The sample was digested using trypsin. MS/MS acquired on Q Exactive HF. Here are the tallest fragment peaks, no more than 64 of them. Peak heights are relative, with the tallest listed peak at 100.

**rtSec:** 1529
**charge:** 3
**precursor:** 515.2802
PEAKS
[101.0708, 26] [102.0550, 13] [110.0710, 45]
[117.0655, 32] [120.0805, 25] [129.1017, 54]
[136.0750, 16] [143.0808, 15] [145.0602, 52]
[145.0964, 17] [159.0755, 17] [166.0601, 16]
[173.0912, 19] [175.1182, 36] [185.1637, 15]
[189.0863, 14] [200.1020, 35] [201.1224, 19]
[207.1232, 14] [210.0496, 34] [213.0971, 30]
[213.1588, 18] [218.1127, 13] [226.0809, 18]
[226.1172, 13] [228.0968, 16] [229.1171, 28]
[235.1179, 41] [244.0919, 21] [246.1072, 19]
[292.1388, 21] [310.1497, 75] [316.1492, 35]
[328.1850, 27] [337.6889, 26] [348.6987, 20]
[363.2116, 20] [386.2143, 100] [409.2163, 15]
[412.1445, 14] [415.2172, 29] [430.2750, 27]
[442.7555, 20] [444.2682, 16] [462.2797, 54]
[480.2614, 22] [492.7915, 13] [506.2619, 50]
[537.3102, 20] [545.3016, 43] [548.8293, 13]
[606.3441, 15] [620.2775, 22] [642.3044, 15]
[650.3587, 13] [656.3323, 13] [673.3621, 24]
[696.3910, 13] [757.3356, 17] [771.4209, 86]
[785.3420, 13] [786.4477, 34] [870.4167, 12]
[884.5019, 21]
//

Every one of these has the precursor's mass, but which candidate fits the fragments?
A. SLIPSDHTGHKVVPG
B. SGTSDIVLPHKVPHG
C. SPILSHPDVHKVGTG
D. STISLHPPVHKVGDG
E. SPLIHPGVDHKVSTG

B = SGTSDIVLPHKVPHG. Tally of matched b and y ions: 2 for A, 13 for B, 0 for C, 1 for D and 0 for E.

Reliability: very strong
Peaks accounted for: y7++ 386.2143; y7 771.4209; y3 310.1497; int PHKV 462.2797; b2 145.0602; imm. H 110.0710; int SDI 316.1492; a2 117.0655; y2 213.0971; int SDIV 415.2172; int DIV 328.1850; y6++ 337.6889; y8 884.5019; y3-H2O 292.1388; int PHK 363.2116; y8++ 442.7555; y5 537.3102; b3 246.1072; b3-H2O 228.0968; y11++ 606.3441; b7-H2O 642.3044; y4 409.2163; int PHKVPH 696.3910; y10++ 548.8293; a3 218.1127